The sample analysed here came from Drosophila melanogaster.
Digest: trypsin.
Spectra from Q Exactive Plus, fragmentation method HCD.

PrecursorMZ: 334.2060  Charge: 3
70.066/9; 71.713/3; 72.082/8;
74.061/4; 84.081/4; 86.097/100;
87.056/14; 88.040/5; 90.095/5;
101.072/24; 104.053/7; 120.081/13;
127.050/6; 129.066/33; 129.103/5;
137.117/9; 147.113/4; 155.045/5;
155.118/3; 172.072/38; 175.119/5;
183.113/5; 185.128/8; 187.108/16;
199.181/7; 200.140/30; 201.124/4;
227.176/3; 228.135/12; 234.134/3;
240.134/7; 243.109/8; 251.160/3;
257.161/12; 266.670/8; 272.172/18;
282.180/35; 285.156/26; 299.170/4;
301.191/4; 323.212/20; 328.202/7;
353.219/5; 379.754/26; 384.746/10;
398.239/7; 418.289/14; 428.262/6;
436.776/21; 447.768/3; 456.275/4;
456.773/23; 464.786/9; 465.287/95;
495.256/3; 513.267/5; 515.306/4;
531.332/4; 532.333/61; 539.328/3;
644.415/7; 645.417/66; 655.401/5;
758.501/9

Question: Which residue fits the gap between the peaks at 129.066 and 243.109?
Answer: Gap: 114.043 | Match: asparagine (N) | Residue mass: 114.043

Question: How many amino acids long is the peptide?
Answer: The peptide is 9 residues long.

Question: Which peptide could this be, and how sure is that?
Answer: AGNILNK(+8)PR(+10)
ID confidence: 99%
Other contenders: none found

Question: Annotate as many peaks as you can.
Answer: 185.128 = y1 | 282.180 = y2 | 418.289 = y3 | 532.333 = y4 | 266.670 = y4²⁺ | 645.417 = y5 | 323.212 = y5²⁺ | 758.501 = y6 | 379.754 = y6²⁺ | 436.776 = y7²⁺ | 465.287 = y8²⁺ | 129.066 = b2 | 243.109 = b3 | 515.306 = y4-NH3 | 428.262 = y7-NH3²⁺ | 456.773 = y8-NH3²⁺ | 101.072 = a2 | 328.202 = precursor-H2O³⁺ | 172.072 = GN internal | 199.181 = IL-CO internal | 200.140 = NI-CO internal | 227.176 = IL internal | 228.135 = NI internal | 251.160 = NK(+8) internal | 285.156 = GNI internal | 398.239 = GNIL internal | 70.066 = imm P | 86.097 = imm L/I | 87.056 = imm N